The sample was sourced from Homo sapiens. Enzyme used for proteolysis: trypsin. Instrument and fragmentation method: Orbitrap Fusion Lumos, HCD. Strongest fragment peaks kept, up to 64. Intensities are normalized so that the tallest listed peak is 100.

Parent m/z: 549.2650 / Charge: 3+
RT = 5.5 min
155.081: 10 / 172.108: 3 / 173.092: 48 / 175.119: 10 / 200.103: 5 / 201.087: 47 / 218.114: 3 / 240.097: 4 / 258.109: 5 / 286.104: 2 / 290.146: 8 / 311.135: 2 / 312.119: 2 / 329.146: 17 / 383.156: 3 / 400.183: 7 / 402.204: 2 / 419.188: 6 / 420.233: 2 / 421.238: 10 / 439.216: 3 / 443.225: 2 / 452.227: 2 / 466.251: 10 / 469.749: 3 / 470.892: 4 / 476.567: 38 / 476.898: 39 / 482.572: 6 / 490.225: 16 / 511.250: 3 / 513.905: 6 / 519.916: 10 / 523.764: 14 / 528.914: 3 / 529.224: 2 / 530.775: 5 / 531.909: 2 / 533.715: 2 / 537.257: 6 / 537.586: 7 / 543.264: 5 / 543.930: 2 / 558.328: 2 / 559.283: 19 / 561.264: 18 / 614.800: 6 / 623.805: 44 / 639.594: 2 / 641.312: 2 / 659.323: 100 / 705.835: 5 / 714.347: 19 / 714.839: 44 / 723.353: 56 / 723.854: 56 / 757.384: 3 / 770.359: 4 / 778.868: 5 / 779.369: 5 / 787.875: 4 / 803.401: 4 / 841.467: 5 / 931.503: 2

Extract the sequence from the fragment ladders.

Neutral precursor mass: 1644.773 Da, from m/z 549.2650 at charge 3+.

y series, reading in from the C-terminus, initial value water plus a proton (19.018):
y1 175.119: +156.101 = R
y2 290.146: +115.027 = D
y3 419.188: +129.042 = E
y4 490.225: +71.037 = A
y5 561.264: +71.039 = A
y? 803.401: +242.137 = a gap consistent with E + L/I, or K + N
y? 931.503: +128.102 = K
Delta (MH+ - last y): 714.28 = an open gap

b ladder, read from the N-terminal end, beginning with a proton (1.007):
b2 201.087: +200.080 = a gap consistent with A + E
b3 329.146: +128.059 = Q
b4 400.183: +71.037 = A
b5 529.224: +129.041 = E

Given the precursor mass, the b ion at 529.224 and the y ion at 931.503 break bonds that are 186.06 apart: a gap consistent with W, or A + D, or E + G

That gives <200.080>QAE<186.06>K<242.137>AAEDR; these steps do not settle the rest.

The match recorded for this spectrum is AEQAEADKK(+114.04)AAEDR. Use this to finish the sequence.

- AE: calculated 200.080, observed 200.080
- AD: calculated 186.064, observed 186.06
- K(+114.04): calculated 242.138, observed 242.137
Whole peptide: calculated 1644.770 Da, measured 1644.773.

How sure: 0.98
Labelled peaks: 172.108 -> int QA-CO; 173.092 -> a2; 175.119 -> y1; 200.103 -> int QA; 201.087 -> b2; 240.097 -> int EQ-H2O; 258.109 -> int EQ; 290.146 -> y2; 311.135 -> b3-H2O; 312.119 -> b3-NH3; 329.146 -> b3; 383.156 -> b4-NH3; 400.183 -> b4; 402.204 -> y6++; 419.188 -> y3; 466.251 -> y7++; 482.572 -> y12+++; 490.225 -> y4; 523.764 -> y8++; 529.224 -> b5; 543.264 -> b9++; 559.283 -> y9++; 561.264 -> y5; 614.800 -> y10-H2O++; 623.805 -> y10++; 659.323 -> y11++; 714.347 -> y12-H2O++; 714.839 -> y12-NH3++; 723.353 -> y12++; 723.854 -> y12++ iso1; 778.868 -> y13-H2O++; 779.369 -> y13-H2O++ iso1; 787.875 -> y13++; 803.401 -> y6; 931.503 -> y7